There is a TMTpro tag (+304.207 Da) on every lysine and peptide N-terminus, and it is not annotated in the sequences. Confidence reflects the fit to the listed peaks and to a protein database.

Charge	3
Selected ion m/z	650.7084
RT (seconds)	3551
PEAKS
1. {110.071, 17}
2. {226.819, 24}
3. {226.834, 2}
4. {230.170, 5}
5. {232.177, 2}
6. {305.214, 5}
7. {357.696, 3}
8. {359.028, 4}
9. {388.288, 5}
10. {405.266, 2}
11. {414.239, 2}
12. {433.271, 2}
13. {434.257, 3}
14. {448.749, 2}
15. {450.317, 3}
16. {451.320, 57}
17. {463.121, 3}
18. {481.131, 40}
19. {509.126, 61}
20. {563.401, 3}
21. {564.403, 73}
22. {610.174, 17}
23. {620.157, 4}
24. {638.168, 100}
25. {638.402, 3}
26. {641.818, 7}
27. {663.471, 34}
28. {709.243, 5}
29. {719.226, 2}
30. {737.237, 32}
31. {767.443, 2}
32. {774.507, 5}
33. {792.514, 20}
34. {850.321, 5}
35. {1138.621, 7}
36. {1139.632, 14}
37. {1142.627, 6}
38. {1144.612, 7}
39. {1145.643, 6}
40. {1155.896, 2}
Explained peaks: 110.071 is imm H; 305.214 is whole tag; 357.696 is b4^2; 414.239 is b5^2; 433.271 is b1; 448.749 is b6-H2O^2; 451.320 is y1; 564.403 is y2
ID: QHSGLSTEELLK
Chance of being right: 99%
Mods: only the fixed ones
Calculated monoisotopic mass: 1949.1079 Da
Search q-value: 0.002
Protein: MFS transporter (Bd2185, Q6ML38)
Position in protein: 224-235
Protein's organism: Bdellovibrio bacteriovorus
Neutral mass: 1949.103 Da
Residues whose order the peaks leave open: H2-G4, S6-L10

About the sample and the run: The material is from Bdellovibrio bacteriovorus HD100. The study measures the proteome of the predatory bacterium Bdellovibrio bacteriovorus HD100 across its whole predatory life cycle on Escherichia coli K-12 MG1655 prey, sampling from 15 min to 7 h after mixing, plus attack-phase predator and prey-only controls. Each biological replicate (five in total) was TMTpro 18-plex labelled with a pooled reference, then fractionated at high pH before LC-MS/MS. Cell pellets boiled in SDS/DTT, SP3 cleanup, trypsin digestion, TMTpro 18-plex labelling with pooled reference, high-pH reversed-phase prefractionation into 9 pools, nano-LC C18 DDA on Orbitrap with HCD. Sample conditions: strain: HD100 and K-12 MG1655; material: cell pellet; genotype: wild type; medium: Ca/HEPES buffer. Protease: trypsin. Source instrument: Orbitrap Fusion Lumos.